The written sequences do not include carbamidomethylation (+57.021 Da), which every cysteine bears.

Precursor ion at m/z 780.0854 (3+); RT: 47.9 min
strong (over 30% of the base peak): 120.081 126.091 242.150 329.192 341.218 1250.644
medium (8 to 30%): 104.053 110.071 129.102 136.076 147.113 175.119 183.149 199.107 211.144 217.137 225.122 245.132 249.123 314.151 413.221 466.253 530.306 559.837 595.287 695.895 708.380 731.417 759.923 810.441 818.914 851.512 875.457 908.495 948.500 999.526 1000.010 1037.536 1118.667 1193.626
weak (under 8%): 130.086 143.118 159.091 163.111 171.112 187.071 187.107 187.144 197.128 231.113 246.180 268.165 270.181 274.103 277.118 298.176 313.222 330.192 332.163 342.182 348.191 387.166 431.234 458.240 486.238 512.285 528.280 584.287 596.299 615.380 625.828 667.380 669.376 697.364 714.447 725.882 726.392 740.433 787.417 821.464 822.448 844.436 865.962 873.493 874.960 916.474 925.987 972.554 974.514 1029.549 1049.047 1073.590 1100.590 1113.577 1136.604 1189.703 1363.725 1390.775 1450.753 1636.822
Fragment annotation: 175.119 -> y1, 329.192 -> y3, 466.253 -> y4, 595.287 -> y5, 708.380 -> y6, 821.464 -> y7, 908.495 -> y8, 1037.536 -> y9, 1136.604 -> y10, 1193.626 -> y11, 1250.644 -> y12, 625.828 -> y12²⁺, 1363.725 -> y13, 1450.753 -> y14, 725.882 -> y14²⁺, 1636.822 -> y16, 818.914 -> y16²⁺, 875.457 -> y17²⁺, 925.987 -> y18²⁺, 999.526 -> y19²⁺, 1049.047 -> y20²⁺, 242.150 -> b2, 341.218 -> b3, 171.112 -> b3²⁺, 225.122 -> b2-NH3, 313.222 -> a3, 187.071 -> int GE, 231.113 -> int FT-H2O, 249.123 -> int FT, 270.181 -> int K[Acetyl]V, 274.103 -> int GES, 348.191 -> int VFT, 110.071 -> imm H, 120.081 -> imm F, 126.091 -> imm K(ac)-NH3, 143.118 -> imm K(ac)
Peptide candidates:
* AK[Acetyl]VFTLGESLGGVESLIEHPGR (near certain)
Theoretical neutral mass: 2337.2329 Da | Precursor mass error: +0.6 ppm | Intensity explained: 56% | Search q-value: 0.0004 | Taxon: Streptomyces coelicolor | Neutral mass: 2337.234 Da | Stretches of unproven order: A1-K2, G7-E8, P20-G21

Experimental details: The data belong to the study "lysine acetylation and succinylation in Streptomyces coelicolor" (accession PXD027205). Species sampled: Streptomyces coelicolor. The digesting enzyme was trypsin. The spectra come from Q Exactive HF-X, and fragmentation was by HCD.